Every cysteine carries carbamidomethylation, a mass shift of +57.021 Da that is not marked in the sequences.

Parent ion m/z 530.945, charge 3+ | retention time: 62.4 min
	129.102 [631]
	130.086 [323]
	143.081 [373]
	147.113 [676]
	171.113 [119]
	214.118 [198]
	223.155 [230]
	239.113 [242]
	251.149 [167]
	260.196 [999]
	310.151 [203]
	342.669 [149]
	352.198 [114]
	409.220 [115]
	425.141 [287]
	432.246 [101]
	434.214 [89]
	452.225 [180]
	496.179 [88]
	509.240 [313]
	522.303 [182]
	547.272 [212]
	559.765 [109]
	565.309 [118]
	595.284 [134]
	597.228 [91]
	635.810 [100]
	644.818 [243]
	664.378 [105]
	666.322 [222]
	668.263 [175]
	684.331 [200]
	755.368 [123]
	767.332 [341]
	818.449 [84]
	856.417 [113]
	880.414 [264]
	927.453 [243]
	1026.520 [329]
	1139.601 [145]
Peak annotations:
147.11 → y_1 +K
260.20 → y_2 +I
432.25 → y_4 +GD
547.27 → y_5 +D
684.33 → y_6 +H
342.67 → y_6++
755.37 → y_7 +A
856.42 → y_8 +T
927.45 → y_9 +A
1026.52 → y_10 +V
1139.60 → y_11 +I
143.08 → b_1 +[+43.0058]-V
214.12 → b_2 +A
452.23 → b_4 +TH
565.31 → b_5 +I
664.38 → b_6 +V
666.32 → b_13++
129.10 → y_1-H2O
130.09 → y_1-NH3
434.21 → b_4-H2O
818.45 → b_8-H2O
171.11 → VA internal
223.16 → HI-CO internal
239.11 → TH internal
251.15 → HI internal
310.15 → ATH internal
352.20 → THI internal
425.14 → HDGD internal
Best candidate: [+43.0058]-VATHIVATAHDGDIK
ID confidence: highly likely, 90%
Modified residues: carbamylation on the N-terminus; Elemental formula: C68H111N21O23; Calculated mass: 1589.8162 Da; Backbone bonds with an ion: 12 of 14; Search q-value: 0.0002; Source protein: GATOR complex protein WDR59 (LOC113493264, A0A7E5VFD9); Organism: Trichoplusia ni; Neutral mass: 1589.813 Da

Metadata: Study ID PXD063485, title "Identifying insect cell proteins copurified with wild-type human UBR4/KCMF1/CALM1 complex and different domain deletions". Species: Trichoplusia ni. Recorded for this sample: strain: High Five cells; material: purified recombinant human UBR4/KCMF1/CALM1 complex with copurified insect proteins; extract: HisTrap affinity and size-exclusion purification. Digest: trypsin. Mass spectrometer: Orbitrap Exploris 480. Fragmentation method: HCD.